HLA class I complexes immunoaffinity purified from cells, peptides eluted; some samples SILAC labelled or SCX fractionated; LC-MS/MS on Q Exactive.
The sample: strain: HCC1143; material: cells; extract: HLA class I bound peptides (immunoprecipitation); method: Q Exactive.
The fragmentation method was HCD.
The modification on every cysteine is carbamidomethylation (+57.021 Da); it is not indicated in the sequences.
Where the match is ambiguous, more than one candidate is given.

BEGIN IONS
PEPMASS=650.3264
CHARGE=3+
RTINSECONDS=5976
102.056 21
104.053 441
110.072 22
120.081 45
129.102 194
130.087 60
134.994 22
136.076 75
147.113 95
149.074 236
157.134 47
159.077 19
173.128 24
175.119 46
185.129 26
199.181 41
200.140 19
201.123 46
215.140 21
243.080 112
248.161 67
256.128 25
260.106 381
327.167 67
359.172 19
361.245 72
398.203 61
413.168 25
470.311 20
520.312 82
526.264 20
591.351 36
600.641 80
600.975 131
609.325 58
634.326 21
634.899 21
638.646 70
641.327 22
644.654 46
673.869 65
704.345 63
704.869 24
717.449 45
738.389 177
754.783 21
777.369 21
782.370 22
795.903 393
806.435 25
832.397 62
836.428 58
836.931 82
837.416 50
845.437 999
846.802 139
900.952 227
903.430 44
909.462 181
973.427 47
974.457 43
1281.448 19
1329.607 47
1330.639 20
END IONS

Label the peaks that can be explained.
102.056 -> immonium E, 104.053 -> immonium M, 129.102 -> y1-H2O, 130.087 -> y1-NH3, 147.113 -> y1, 159.077 -> int. AS, 215.140 -> int. LT, 243.080 -> b2-NH3, 248.161 -> y2, 260.106 -> b2, 359.172 -> b3, 361.245 -> y3, 644.654 -> parent-NH3^3+, 673.869 -> y12^2+, 717.449 -> y6, 738.389 -> y13^2+, 795.903 -> y14^2+, 836.428 -> y15-H2O^2+, 836.931 -> y15-NH3^2+, 845.437 -> y15^2+, 900.952 -> y16-NH3^2+, 909.462 -> y16^2+

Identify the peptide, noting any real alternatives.
MQVDEAASREDKLDLTK, 0.99